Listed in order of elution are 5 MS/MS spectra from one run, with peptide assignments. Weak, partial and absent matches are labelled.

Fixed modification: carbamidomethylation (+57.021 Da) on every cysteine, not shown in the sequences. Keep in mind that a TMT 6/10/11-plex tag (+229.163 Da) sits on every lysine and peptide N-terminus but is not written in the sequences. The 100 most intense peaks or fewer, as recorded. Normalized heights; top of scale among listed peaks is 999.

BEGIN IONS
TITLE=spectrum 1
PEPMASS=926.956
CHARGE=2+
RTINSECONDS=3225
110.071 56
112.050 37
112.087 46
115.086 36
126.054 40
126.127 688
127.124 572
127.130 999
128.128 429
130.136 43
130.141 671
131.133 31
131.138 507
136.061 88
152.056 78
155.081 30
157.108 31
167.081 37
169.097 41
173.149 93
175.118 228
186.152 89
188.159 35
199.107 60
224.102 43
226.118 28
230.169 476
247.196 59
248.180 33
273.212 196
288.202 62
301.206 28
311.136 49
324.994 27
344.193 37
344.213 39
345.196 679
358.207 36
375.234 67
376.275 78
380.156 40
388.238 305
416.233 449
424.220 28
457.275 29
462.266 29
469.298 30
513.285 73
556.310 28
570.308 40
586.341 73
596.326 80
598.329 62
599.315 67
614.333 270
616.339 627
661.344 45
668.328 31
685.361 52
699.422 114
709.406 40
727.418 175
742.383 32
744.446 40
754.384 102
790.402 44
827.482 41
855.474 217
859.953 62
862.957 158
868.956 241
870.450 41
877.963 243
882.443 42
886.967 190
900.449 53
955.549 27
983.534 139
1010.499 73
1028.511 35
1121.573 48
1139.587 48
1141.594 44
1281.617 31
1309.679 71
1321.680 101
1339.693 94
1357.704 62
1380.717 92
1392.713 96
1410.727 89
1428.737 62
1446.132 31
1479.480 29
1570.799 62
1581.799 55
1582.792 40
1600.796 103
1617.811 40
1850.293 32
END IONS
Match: DAPTIQQSS[Phospho]PGSSLR
Match probability: 98%
PTMs: phosphorylation on S9
Calculated monoisotopic mass: 1851.8931 Da
Cleavages seen: 12 of 14
Annotated peaks:
| m/z | ion |
|---|---|
| 127.130 | reporter |
| 126.127 | reporter |
| 345.196 | b1 |
| 130.141 | reporter |
| 616.339 | y6 |
| 127.124 | reporter |
| 131.138 | reporter |
| 230.169 | cleaved tag |
| 416.233 | b2 |
| 128.128 | reporter |
| 388.238 | a2 |
| 614.333 | b4 |
| 877.963 | prec-H3PO4++ |
| 175.118 | y1 |
| 855.474 | b6 |
| 727.418 | b5 |
| 983.534 | b7 |
| 699.422 | a5 |
| 1339.693 | y13-H3PO4 |
| 1410.727 | y14-H3PO4 |
| 596.326 | b4-H2O |
| 513.285 | b3 |
| 586.341 | a4 |
| 375.234 | y3 |
| 599.315 | y6-NH3 |
| 288.202 | y2 |
| 598.329 | y6-H2O |
| 199.107 | int(PT) |
| 900.449 | y9-H3PO4 |
| 685.361 | y7-H3PO4 |
| 1139.587 | b9-H3PO4 |
| 112.087 | Imm-R-NH3 |
| 1141.594 | y11-H3PO4 |
| 130.136 | reporter |
| 827.482 | a6 |
| 169.097 | int(AP) |
| 709.406 | b5-H2O |
| 358.207 | y3-NH3 |
| 1028.511 | y10-H3PO4 |
| 131.133 | reporter |
| 157.108 | y1-H2O |
| 155.081 | int(PG) |
| 462.266 | y4 |

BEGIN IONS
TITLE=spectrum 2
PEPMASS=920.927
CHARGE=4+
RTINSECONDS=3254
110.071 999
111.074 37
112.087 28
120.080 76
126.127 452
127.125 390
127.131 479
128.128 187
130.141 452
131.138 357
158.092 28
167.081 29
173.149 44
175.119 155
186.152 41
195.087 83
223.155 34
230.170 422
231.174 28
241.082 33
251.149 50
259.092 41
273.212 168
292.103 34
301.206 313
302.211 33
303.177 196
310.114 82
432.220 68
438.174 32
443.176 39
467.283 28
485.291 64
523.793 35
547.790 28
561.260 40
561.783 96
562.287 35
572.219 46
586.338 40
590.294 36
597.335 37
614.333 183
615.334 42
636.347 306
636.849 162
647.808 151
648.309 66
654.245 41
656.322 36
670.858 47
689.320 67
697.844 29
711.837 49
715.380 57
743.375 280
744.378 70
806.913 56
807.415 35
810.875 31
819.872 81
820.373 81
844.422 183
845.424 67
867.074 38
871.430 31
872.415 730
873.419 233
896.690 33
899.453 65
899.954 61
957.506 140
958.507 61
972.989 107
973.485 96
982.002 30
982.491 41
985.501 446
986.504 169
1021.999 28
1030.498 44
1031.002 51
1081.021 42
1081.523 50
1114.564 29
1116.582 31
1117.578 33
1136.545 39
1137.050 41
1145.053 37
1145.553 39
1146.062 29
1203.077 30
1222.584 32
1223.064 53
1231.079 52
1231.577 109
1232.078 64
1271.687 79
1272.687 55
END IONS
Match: APSEEELHGDQTDFGQGSQS[Phospho]PQKQEEQR
Match probability: 98%
PTMs: phosphorylation on S20
Calculated monoisotopic mass: 3679.6793 Da
Cleavages seen: 18 of 27
Annotated peaks:
| m/z | ion |
|---|---|
| 110.071 | Imm-H |
| 872.415 | b6 |
| 127.131 | reporter |
| 130.141 | reporter |
| 126.127 | reporter |
| 985.501 | b7 |
| 230.170 | cleaved tag |
| 127.125 | reporter |
| 131.138 | reporter |
| 301.206 | b1 |
| 636.347 | y8++ |
| 743.375 | b5 |
| 873.419 | b6 iso1 |
| 303.177 | y2 |
| 128.128 | reporter |
| 614.333 | b4 |
| 844.422 | a6 |
| 986.504 | b7 iso1 |
| 273.212 | a1 |
| 636.849 | y8++ iso1 |
| 175.119 | y1 |
| 647.808 | b10++ |
| 957.506 | a7 |
| 1231.577 | y20-H3PO4++ iso1 |
| 972.989 | y15-H3PO4++ |
| 973.485 | y15-H3PO4++ iso1 |
| 561.783 | b8++ |
| 195.087 | int(HG) |
| 310.114 | int(HGD) |
| 820.373 | b13++ iso1 |
| 819.872 | b13++ |
| 1271.687 | y8 |
| 120.080 | Imm-F |
| 744.378 | b5 iso1 |
| 432.220 | y3 |
| 689.320 | y5 |
| 845.424 | a6 iso1 |
| 648.309 | b10++ iso1 |
| 899.453 | y14-H3PO4++ |
| 1232.078 | y20-H3PO4++ iso2 |
| 485.291 | b3 |
| 899.954 | y14-H3PO4++ iso1 |
| 958.507 | a7 iso1 |
| 715.380 | a5 |
| 806.913 | y12-H3PO4++ |
| 1272.687 | y8 iso1 |
| 1231.079 | y20-H3PO4++ |
| 1031.002 | y16-H3PO4++ iso1 |
| 251.149 | int(LH) |
| 1081.523 | y17-H3PO4++ iso1 |
| 711.837 | b11++ |
| 670.858 | y9-H3PO4++ |
| 572.219 | int(PSEEE) |
| 1030.498 | y16-H3PO4++ |
| 1081.021 | y17-H3PO4++ |
| 615.334 | b4 iso1 |
| 259.092 | int(EE) |
| 586.338 | a4 |
| 561.260 | y4 |
| 1145.553 | y18-H3PO4++ iso1 |
| 443.176 | int(PSEE) |
| 111.074 | Imm-H iso1 |
| 1145.053 | y18-H3PO4++ |
| 590.294 | b9++ |
| 807.415 | y12-H3PO4++ iso1 |
| 523.793 | y6++ |
| 562.287 | b8++ iso1 |
| 223.155 | int(LH-CO) |
| 302.211 | b1 iso1 |
| 241.082 | int(EE-H2O) |
| 438.174 | int(HGDQ) |
| 810.875 | b13-H2O++ |
| 1146.062 | y18-H3PO4++ iso2 |
| 112.087 | Imm-R-NH3 |
| 158.092 | y1-NH3 |
| 231.174 | cleaved tag iso1 |
| 467.283 | b3-H2O |

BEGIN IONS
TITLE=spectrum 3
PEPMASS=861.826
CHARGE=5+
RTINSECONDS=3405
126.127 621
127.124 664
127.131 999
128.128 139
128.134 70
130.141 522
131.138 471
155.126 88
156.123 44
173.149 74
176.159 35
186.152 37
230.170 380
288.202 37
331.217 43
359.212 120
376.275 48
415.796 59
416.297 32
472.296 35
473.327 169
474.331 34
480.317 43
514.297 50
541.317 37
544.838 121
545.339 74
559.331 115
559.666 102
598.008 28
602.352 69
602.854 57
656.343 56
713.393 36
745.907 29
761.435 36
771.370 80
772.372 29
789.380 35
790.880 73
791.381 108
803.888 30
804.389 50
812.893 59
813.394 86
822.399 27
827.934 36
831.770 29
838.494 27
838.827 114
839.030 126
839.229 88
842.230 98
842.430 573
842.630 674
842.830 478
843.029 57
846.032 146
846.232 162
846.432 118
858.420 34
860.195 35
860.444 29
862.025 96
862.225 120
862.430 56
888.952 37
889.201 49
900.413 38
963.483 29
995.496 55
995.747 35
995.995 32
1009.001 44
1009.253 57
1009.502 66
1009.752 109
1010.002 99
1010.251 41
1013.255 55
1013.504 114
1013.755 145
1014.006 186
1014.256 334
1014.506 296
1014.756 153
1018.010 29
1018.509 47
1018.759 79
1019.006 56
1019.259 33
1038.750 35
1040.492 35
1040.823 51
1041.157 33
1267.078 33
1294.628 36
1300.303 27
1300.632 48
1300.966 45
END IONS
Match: none found

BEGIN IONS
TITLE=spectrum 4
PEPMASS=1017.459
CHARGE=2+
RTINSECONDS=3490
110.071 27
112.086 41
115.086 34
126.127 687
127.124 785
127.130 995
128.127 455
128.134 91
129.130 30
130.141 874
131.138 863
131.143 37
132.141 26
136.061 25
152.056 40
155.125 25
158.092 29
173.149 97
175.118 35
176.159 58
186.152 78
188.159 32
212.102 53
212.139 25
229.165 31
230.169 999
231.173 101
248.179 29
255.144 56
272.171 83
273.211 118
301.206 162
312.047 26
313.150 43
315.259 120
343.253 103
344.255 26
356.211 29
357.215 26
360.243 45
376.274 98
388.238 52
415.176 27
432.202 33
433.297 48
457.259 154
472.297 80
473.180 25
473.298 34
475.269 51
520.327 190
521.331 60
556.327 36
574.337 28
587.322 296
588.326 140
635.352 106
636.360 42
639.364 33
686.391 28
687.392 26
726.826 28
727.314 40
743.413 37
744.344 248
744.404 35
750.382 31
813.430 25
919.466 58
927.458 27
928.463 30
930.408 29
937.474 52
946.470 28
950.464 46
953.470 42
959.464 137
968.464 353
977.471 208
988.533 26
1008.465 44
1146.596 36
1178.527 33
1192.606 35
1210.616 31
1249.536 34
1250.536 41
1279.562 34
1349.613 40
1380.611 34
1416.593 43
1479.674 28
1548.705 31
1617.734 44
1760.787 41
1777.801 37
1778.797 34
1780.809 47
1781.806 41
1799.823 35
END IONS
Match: ASSVT[Phospho]TFTGEPNTCPR
Match probability: 75%
Other possibilities: ASS[Phospho]VTTFTGEPNTCPR 20%
Annotated peaks (best match):
| m/z | ion |
|---|---|
| 230.169 | cleaved tag |
| 127.130 | reporter |
| 130.141 | reporter |
| 131.138 | reporter |
| 127.124 | reporter |
| 126.127 | reporter |
| 128.127 | reporter |
| 968.464 | prec-H3PO4++ |
| 744.344 | y6 |
| 301.206 | b1 |
| 457.259 | b3-H2O |
| 273.211 | a1 |
| 231.173 | cleaved tag iso1 |
| 128.134 | reporter |
| 272.171 | y2 |
| 255.144 | y2-NH3 |
| 388.238 | b2 |
| 475.269 | b3 |
| 360.243 | a2 |
| 313.150 | int(PNT) |
| 112.086 | Imm-R-NH3 |
| 727.314 | y6-NH3 |
| 131.143 | reporter |
| 556.327 | b4-H2O |
| 175.118 | y1 |
| 1192.606 | b10-H3PO4 |
| 1279.562 | y11 |
| 432.202 | y3 |
| 1178.527 | y10 |
| 1548.705 | y14-H3PO4 |
| 129.130 | reporter |
| 158.092 | y1-NH3 |
| 930.408 | y8 |
| 574.337 | b4 |
| 415.176 | y3-NH3 |
| 132.141 | reporter iso1 |
| 473.180 | int(PNTC) |

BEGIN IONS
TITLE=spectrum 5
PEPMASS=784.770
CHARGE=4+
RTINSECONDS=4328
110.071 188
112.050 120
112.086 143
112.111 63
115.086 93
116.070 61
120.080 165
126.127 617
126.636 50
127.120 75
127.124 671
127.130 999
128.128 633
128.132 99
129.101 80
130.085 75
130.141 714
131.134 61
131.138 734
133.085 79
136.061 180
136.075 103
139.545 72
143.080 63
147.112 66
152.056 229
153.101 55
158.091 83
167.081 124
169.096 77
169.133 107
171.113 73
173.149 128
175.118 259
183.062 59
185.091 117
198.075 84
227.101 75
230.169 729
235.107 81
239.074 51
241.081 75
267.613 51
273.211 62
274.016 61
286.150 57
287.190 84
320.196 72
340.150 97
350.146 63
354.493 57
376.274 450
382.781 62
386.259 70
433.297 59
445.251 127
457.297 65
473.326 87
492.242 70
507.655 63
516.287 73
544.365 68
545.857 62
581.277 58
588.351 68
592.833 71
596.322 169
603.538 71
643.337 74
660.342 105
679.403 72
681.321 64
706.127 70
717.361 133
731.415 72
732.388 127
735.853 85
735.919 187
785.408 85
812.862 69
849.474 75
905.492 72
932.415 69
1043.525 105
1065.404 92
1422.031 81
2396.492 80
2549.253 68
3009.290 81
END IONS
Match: none found

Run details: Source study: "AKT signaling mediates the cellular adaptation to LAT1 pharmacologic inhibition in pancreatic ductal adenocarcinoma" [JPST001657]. Organism: Homo sapiens. Proteolysis: trypsin. Data acquired on Q Exactive.